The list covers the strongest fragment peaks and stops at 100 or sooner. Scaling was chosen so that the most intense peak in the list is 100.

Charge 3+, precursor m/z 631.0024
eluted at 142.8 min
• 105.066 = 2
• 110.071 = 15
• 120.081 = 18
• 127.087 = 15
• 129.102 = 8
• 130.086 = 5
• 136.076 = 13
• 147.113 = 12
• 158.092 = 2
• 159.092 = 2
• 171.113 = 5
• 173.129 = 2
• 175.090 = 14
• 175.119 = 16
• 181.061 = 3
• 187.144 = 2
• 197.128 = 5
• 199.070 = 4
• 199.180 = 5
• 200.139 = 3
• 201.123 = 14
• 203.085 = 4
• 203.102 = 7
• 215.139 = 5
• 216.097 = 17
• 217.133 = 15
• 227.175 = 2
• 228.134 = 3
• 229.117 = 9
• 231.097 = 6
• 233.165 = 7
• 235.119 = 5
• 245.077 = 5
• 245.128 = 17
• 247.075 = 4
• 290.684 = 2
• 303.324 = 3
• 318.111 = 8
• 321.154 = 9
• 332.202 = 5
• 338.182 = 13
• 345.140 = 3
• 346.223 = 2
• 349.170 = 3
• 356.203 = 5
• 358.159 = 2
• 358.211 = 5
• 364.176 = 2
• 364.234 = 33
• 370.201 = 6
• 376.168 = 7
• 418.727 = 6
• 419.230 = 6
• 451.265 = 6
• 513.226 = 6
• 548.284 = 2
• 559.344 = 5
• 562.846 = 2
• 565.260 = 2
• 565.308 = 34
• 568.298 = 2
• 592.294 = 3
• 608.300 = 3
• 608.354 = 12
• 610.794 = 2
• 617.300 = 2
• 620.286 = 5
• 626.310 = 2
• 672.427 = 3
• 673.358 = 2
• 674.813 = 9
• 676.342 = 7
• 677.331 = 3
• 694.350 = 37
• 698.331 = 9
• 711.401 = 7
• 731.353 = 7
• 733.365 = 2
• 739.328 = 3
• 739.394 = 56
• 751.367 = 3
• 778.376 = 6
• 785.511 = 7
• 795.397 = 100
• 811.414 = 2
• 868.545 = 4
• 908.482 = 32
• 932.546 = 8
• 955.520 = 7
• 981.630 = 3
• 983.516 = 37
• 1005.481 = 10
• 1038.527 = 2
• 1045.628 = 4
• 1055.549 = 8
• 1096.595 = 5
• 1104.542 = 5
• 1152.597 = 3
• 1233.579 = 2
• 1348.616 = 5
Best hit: LLHPFMPFITENLYR (prob. 99%)
Elemental formula: C91H135N21O21S
Theoretical neutral mass: 1889.9862 Da
Mass error: -0.4 ppm
Matched intensity: 69%
Bonds covered: 12 of 14
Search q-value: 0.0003
Observed mass: 1889.985 Da
Residues whose order the peaks leave open: P4-F5
Matched peaks:
110.07  imm(H)
120.08  imm(F)
136.08  imm(Y)
158.09  y(1)-NH3+
175.12  y(1)+
187.14  internal IT-CO
197.13  internal IT-H2O
199.18  a(2)+
200.14  internal NL-CO
203.10  internal TE-CO
215.14  internal IT
217.13  internal PF-CO
227.18  b(2)+
228.13  internal NL
231.10  internal TE
235.12  internal HP
245.13  internal PF
321.15  y(2)-NH3+
338.18  y(2)+
345.14  internal TEN
346.22  b(3)-H2O+
358.21  internal PFI
364.23  b(3)+
370.20  b(6)++
376.17  internal PFM
418.73  b(7)++
419.23  b(7)++ iso1
451.27  y(3)+
513.23  internal HPFM
548.28  y(4)-NH3+
565.31  y(4)+
608.35  b(5)+
620.29  internal PFMPF
676.34  y(5)-H2O+
677.33  y(5)-NH3+
694.35  y(5)+
711.40  a(6)+
739.39  b(6)+
778.38  y(6)-NH3+
795.40  y(6)+
908.48  y(7)+
955.52  a(8)+
983.52  b(8)+
1038.53  y(8)-NH3+
1055.55  y(8)+
1096.60  b(9)+
1152.60  y(9)+

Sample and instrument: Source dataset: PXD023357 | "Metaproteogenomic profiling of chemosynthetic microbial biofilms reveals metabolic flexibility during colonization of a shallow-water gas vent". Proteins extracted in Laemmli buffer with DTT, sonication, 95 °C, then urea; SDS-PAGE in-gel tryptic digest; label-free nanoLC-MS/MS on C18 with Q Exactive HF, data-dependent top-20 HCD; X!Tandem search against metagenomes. Conditions of this sample: organism: microbial mat metagenome (Epsilon- and Gammaproteobacteria); material: filamentous microbial biofilm; setting: shallow-water marine gas vent, about 3 m depth; extract: total protein, Laemmli buffer and urea, in-gel trypsin digest; method: label-free nanoLC-MS/MS, C18, Q Exactive HF, data-dependent acquisition. Peptides were produced with trypsin as the protease.